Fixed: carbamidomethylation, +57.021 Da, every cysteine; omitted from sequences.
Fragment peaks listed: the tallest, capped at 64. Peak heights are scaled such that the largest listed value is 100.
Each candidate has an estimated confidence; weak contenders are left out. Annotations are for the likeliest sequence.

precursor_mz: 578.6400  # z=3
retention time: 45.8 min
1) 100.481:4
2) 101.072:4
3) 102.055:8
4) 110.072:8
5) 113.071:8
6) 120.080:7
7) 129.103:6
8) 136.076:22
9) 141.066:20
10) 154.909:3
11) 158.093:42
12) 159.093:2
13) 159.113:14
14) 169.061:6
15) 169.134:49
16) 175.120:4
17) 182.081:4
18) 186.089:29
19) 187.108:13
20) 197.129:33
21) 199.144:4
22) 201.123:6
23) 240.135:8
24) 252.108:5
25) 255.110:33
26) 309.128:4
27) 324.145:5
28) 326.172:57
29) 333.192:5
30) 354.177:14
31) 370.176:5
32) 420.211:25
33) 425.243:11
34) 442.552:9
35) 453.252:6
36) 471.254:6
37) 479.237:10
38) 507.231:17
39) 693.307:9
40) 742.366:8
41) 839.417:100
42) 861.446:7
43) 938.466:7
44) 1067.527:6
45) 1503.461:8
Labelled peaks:
- 333.192: y_2 +WK
- 742.366: y_6
- 839.417: y_7 +P
- 420.211: y_7^2+
- 1067.527: y_9 +EV
- 186.089: b_2 +NA
- 471.254: b_5 +SVV
- 129.103: y_1-18
- 169.061: b_2-17
- 255.110: b_3-18
- 354.177: b_4-18
- 453.252: b_5-18
- 158.093: a_2
- 159.113: int(SV-28)
- 169.134: int(VP-28)
- 187.108: int(SV)
- 197.129: int(VP)
- 199.144: int(VV)
- 252.108: int(NH)
- 324.145: int(HW)
- 326.172: int(PVE)
- 507.231: int(PSANH)
- 693.307: int(PSANHW)
- 102.055: imm(E)
- 110.072: imm(H)
- 159.093: imm(W)
Putative IDs: {"NASVVPVEVPSANHWK": "90%"}
Molecular formula: C78H120N22O23; Mass error: +4.9 ppm; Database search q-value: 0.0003; Observed mass: 1732.898 Da; Residues the ladder does not order: N1-A2, S3-V5, P6-V7, E8-V9, S11-H14, W15-K16

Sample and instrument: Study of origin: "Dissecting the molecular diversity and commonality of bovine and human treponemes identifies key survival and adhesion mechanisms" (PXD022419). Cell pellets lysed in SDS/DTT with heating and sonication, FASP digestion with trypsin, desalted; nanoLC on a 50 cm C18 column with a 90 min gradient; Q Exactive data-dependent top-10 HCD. The sample: material: cell pellet. The protease used was trypsin. Acquisition was done on Q Exactive.